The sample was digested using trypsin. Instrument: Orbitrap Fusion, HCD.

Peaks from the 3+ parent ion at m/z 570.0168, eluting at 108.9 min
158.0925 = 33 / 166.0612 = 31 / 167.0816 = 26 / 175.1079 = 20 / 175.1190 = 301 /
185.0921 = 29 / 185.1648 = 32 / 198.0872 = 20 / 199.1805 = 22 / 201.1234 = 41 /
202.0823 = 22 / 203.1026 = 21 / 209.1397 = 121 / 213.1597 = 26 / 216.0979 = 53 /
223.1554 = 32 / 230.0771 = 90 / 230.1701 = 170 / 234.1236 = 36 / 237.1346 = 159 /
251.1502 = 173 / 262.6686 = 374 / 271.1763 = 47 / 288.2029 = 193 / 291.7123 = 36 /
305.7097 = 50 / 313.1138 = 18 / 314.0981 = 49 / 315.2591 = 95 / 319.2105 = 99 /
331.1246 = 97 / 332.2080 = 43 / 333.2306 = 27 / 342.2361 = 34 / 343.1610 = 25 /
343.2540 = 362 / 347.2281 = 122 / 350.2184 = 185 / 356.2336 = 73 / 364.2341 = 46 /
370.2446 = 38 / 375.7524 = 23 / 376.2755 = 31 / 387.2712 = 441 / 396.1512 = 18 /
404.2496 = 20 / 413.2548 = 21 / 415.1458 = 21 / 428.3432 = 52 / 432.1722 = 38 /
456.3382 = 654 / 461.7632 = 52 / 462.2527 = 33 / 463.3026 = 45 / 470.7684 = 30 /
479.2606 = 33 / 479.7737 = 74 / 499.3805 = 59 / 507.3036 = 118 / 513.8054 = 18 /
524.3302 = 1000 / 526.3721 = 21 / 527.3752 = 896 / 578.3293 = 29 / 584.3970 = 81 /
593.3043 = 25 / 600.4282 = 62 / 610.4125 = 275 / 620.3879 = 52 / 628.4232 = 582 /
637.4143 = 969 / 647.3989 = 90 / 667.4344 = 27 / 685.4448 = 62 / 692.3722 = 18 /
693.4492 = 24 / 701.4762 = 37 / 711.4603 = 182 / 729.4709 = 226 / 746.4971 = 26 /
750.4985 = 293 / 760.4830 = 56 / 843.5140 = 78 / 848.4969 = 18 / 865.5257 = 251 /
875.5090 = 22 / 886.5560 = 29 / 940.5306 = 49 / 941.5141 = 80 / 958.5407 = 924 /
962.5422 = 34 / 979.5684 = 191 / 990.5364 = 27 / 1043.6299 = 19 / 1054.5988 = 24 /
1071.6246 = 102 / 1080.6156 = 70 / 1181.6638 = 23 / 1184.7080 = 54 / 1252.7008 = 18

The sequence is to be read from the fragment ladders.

Precursor: m/z 570.0168; charge: 3+; neutral mass: 1707.029 Da.

y series | from C-terminus | start H2O + H+ (19.018):
y1 175.1190: +156.1012 = R
y2 288.2029: +113.0839 = L/I
y3 387.2712: +99.0683 = V
y4 524.3302: +137.0590 = H
y5 637.4143: +113.0841 = L/I
y6 750.4985: +113.0842 = L/I
y7 865.5257: +115.0272 = D
y8 979.5684: +114.0427 = N
y9 1080.6156: +101.0472 = T
y10 1181.6638: +101.0482 = T
y11 1252.7008: +71.0370 = A
From the final y ion to the whole peptide (MH+): 455.34 = a mass that would fit L/I + L/I, after taking off the terminal +229.16

b ladder from the N-terminus, baseline proton = 1.007:
b1 343.2540: +342.2467 = L/I with the terminal +229.16
b2 456.3382: +113.0842 = L/I
b3 527.3752: +71.0370 = A
b4 628.4232: +101.0480 = T
b5 729.4709: +101.0477 = T
b6 843.5140: +114.0431 = N
b7 958.5407: +115.0267 = D
b8 1071.6246: +113.0839 = L/I
b9 1184.7080: +113.0834 = L/I

The match is the peptide (tmt)-LLATTNDILHVIR. Its calculated mass is 1707.025 Da. Telling L from I takes more than these masses.

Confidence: firm, 99%
Peak labels: y1-NH3 158.0925 | int(TT-CO) 175.1079 | y1 175.1190 | int(TT-H2O) 185.0921 | int(VI-CO) 185.1648 | int(TN-H2O) 198.0872 | int(ND-CO) 202.0823 | int(TT) 203.1026 | int(HV-CO) 209.1397 | int(VI) 213.1597 | int(TN) 216.0979 | int(LH-CO) 223.1554 | int(ND) 230.0771 | whole tag 230.1701 | int(HV) 237.1346 | int(LH) 251.1502 | y4(2+) 262.6686 | y2-NH3 271.1763 | y2 288.2029 | int(TND-H2O) 313.1138 | a1 315.2591 | y5(2+) 319.2105 | int(TND) 331.1246 | int(NDI) 343.1610 | b1 343.2540 | int(LHV) 350.2184 | int(ILH) 364.2341 | y3-NH3 370.2446 | y6(2+) 375.7524 | y3 387.2712 | a2 428.3432 | int(TTND) 432.1722 | b2 456.3382 | int(ILHV) 463.3026 | int(DILH) 479.2606 | a3 499.3805 | y4-NH3 507.3036 | y4 524.3302 | b3 527.3752 | a4 600.4282 | b4-H2O 610.4125 | y5-NH3 620.3879 | b4 628.4232 | y5 637.4143 | a5 701.4762 | b5-H2O 711.4603 | b5 729.4709 | y6 750.4985 | b6 843.5140 | y7-NH3 848.4969 | y7 865.5257 | b7-H2O 940.5306 | b7-NH3 941.5141 | b7 958.5407 | y8-NH3 962.5422 | y8 979.5684 | a8 1043.6299 | b8-NH3 1054.5988 | b8 1071.6246 | y9 1080.6156 | y10 1181.6638 | b9 1184.7080 | y11 1252.7008